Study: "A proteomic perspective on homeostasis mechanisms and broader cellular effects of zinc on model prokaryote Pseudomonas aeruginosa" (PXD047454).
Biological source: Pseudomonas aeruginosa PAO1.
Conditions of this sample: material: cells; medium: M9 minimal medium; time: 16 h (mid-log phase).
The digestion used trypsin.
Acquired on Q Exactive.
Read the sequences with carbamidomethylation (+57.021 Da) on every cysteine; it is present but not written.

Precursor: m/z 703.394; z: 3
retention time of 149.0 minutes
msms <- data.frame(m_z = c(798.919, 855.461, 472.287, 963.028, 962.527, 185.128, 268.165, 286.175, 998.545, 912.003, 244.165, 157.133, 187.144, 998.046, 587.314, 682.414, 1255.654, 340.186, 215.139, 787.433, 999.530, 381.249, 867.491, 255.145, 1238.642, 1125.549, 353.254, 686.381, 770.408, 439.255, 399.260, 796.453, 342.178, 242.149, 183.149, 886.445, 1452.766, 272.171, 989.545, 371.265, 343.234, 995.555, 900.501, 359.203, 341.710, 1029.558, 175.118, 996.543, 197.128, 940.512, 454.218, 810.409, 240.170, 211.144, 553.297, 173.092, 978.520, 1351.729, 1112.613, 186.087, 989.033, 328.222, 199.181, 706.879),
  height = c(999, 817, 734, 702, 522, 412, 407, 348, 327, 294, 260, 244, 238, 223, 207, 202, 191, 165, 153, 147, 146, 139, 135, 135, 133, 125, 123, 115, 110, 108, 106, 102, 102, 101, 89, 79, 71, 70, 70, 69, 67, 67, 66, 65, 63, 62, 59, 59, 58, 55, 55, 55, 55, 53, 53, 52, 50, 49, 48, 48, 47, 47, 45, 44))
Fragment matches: 175.118 (y1), 272.171 (y2), 359.203 (y3), 472.287 (y4), 587.314 (y5), 686.381 (y6), 787.433 (y7), 1029.558 (y9), 1255.654 (y11), 770.408 (y13^2+), 798.919 (y14^2+), 855.461 (y15^2+), 912.003 (y16^2+), 962.527 (y17^2+), 998.046 (y18^2+), 185.128 (b2), 286.175 (b3), 399.260 (b4), 255.145 (y2-NH3), 342.178 (y3-NH3), 989.033 (y18-H2O^2+), 268.165 (b3-H2O), 381.249 (b4-H2O), 157.133 (a2), 371.265 (a4), 173.092 (AT internal), 186.087 (GQ internal), 187.144 (TL-CO internal), 197.128 (TL-H2O internal), 215.139 (TL internal), 328.222 (TLL internal), 963.028 (y17^2+ iso1), 998.545 (y18^2+ iso1)
Candidate: IATLLGQRPEELTVDLSPR - 0.99
Formula: C92H158N26O30
Monoisotopic mass: 2107.1637 Da
Intensity explained: 75%
Bonds covered: 15 of 18
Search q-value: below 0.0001
Source protein: Multidrug efflux outer membrane protein OprN (oprN, Q9I0Y7)
Observed mass: 2107.160 Da
Apparently also in the isolation window: VKNQVMEGLLQANPIEVPK (3+, m/z 703.06): 244.165 (y2), 343.234 (y3), 682.414 (y6), 796.453 (y7), 867.491 (y8), 886.445 (b8), 995.555 (y9), 999.530 (b9), 1112.613 (b10)